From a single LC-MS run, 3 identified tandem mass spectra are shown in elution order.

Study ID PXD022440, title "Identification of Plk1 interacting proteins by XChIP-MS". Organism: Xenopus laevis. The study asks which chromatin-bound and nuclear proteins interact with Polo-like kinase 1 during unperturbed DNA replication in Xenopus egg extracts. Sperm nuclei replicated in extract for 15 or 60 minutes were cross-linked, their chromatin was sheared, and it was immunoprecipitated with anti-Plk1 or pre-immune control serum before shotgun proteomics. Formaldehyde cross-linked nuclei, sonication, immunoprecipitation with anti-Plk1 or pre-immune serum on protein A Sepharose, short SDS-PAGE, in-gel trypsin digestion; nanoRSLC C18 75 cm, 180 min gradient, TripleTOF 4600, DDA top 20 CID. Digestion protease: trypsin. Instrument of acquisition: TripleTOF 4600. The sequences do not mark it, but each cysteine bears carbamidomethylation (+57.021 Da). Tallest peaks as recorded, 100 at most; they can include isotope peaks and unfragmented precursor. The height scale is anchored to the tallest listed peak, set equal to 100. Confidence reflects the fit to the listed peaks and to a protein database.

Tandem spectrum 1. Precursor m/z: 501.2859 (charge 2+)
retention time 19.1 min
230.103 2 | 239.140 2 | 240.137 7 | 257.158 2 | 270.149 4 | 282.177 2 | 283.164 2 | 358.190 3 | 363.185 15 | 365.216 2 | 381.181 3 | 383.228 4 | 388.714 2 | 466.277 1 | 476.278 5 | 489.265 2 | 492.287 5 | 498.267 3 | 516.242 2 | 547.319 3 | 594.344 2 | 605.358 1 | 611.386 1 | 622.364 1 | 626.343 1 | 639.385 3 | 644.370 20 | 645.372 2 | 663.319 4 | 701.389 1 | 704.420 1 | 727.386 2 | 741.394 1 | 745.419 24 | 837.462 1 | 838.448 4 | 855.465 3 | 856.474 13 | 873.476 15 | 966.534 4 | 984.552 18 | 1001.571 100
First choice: KQTPAITDK
Match confidence: confident, 99%
What each peak is: 240.137 b2-17; 257.158 b2; 270.149 internal TPA; 363.185 y3; 476.278 y4; 492.287 prec-18^2; 547.319 y5; 622.364 b6-17; 626.343 y6-18; 639.385 b6; 644.370 y6; 645.372 y6 isotope; 727.386 y7-18; 745.419 y7; 837.462 b8-18; 838.448 b8-17; 855.465 b8; 873.476 y8; 1001.571 prec

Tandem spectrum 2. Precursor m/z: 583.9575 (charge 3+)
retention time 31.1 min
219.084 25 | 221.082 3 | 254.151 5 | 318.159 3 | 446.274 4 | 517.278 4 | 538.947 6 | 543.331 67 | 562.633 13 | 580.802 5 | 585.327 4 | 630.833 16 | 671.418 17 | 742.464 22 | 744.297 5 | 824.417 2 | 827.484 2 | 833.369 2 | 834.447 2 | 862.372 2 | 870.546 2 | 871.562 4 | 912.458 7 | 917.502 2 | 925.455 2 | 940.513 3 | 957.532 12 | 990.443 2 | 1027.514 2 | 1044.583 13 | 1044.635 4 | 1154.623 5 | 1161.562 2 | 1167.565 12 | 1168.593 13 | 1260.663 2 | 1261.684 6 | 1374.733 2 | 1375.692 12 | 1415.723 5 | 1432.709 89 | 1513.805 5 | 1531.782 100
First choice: AM[+15.9949]VGDTDSSQAKPGTIR
Match confidence: confident, 99%
What each peak is: 219.084 b2; 254.151 b3-64; 446.274 y4; 543.331 y5; 630.833 y12^2; 671.418 y6; 742.464 y7; 940.513 y9-17; 1044.583 y10; 1260.663 y12; 1375.692 y13; 1432.709 y14; 1531.782 y15

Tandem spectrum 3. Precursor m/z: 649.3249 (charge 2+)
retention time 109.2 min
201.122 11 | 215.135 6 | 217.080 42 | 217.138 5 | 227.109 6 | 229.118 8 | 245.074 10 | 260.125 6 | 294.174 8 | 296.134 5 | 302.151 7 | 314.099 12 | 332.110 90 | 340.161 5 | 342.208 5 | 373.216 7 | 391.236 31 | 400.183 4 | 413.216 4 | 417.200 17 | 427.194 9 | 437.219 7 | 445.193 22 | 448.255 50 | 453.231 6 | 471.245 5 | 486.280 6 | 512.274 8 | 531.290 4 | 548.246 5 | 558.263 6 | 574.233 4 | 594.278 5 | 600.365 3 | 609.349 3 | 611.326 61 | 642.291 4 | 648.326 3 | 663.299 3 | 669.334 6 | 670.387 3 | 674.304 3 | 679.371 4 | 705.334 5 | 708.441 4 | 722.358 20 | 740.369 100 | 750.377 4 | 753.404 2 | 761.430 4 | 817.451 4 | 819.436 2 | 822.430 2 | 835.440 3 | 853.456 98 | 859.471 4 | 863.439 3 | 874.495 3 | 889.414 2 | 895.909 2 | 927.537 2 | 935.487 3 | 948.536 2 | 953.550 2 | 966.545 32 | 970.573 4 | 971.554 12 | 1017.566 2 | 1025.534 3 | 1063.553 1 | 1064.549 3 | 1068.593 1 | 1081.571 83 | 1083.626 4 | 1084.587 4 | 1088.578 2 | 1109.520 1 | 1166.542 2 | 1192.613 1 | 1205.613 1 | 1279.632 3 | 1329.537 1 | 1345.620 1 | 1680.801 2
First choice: SEDLIEYGPFK
Match confidence: confident, 99%
What each peak is: 217.080 b2; 229.118 internal DL; 302.151 internal GPF; 314.099 b3-18; 332.110 b3; 391.236 y3; 417.200 a4; 427.194 b4-18; 445.193 b4; 448.255 y4; 471.245 internal EDLI; 611.326 y5; 722.358 y6-18; 740.369 y6; 835.440 y7-18; 853.456 y7; 889.414 b8-18; 948.536 y8-18; 966.545 y8; 1063.553 y9-18; 1064.549 y9-17; 1081.571 y9; 1192.613 y10-18